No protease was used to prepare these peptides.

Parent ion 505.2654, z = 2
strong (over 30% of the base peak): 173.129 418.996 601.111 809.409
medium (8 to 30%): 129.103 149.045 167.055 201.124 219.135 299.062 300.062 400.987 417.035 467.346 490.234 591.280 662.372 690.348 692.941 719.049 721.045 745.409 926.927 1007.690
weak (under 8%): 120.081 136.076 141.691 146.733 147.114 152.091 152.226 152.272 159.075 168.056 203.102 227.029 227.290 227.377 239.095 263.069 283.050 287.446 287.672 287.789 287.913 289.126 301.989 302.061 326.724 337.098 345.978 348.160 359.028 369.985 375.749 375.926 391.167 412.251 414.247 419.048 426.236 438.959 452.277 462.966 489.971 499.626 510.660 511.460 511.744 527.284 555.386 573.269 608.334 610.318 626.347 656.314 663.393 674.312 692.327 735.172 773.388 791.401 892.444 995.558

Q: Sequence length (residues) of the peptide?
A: 9 residues.

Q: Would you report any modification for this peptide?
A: Yes, the peptide carries oxidation on M3.

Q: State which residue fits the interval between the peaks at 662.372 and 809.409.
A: The spacing comes out at 147.037. That corresponds to methionine (M) with oxidation, residue mass 147.035.

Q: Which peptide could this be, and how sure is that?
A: SIM[+15.9949]DKVTTV
Probability: 99%

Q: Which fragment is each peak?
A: a2 = 173.13, b2 = 201.12, y2 = 219.14, b3 = 348.16, int(M[+15.9949]DK) = 391.17, int(M[+15.9949]DKV) = 490.23, b5-CH4SO = 527.28, b5-H2O = 573.27, b5 = 591.28, b6-CH4SO = 626.35, y6 = 662.37, b6 = 690.35, y7-CH4SO = 745.41, b7-H2O = 773.39, b7 = 791.40, y7 = 809.41, b8 = 892.44

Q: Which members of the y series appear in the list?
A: y2, y6 and y7.

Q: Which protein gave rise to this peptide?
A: Myotubularin-related protein 13 (SBF2, Q86WG5), residues 535 to 543.